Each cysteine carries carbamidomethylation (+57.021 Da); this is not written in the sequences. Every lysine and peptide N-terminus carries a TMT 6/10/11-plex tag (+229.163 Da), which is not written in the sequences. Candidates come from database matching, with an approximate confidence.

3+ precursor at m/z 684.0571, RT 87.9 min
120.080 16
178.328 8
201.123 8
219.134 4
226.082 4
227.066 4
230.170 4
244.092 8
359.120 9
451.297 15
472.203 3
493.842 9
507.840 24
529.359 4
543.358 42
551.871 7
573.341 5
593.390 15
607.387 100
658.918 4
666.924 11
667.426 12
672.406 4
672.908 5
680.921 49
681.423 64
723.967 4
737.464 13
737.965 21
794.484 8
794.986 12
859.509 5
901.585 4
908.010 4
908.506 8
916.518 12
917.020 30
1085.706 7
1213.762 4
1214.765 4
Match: SKLNLAQFLNEDLS
Confidence: almost certain
Elemental formula: C86[13C]8H154N20[15N]2O28
Monoisotopic mass: 2049.1512 Da
Error: -0.8 ppm
Intensity explained: 80%
Bond coverage: 8 of 13
From protein: Condensin complex subunit 3 (NCAPG, Q9BPX3)
Position in protein: 1002-1015
Measured neutral mass: 2049.149 Da
Order not fixed by the main ion series: S1-N4, E11-D12, L13-S14
Assigned peaks:
219.134  y2 +LS
901.585  b4
451.297  b4²⁺
507.840  b5²⁺ +L
1085.706  b6 +A
543.358  b6²⁺
1213.762  b7 +Q
607.387  b7²⁺
680.921  b8²⁺ +F
737.464  b9²⁺ +L
794.484  b10²⁺ +N
916.518  b12²⁺ +ED
201.123  y2-H2O
672.406  b8-NH3²⁺
908.010  b12-NH3²⁺
226.082  int. NE-H2O
244.092  int. NE
359.120  int. NED
472.203  int. LNED
120.080  F immonium
230.170  whole tag
672.908  b8-NH3²⁺ iso1
681.423  b8²⁺ iso1
737.965  b9²⁺ iso1
794.986  b10²⁺ iso1
908.506  b12-NH3²⁺ iso1
1214.765  b7 iso1

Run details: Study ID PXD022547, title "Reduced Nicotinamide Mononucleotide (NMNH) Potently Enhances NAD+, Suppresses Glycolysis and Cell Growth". Sample source (organism): Homo sapiens. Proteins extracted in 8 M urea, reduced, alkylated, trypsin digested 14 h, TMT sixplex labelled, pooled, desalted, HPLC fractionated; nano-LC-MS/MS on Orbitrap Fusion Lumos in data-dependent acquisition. Recorded for this sample: material: cultured cells. Digestion enzyme: trypsin. Data were collected with HCD fragmentation on Orbitrap Fusion Lumos.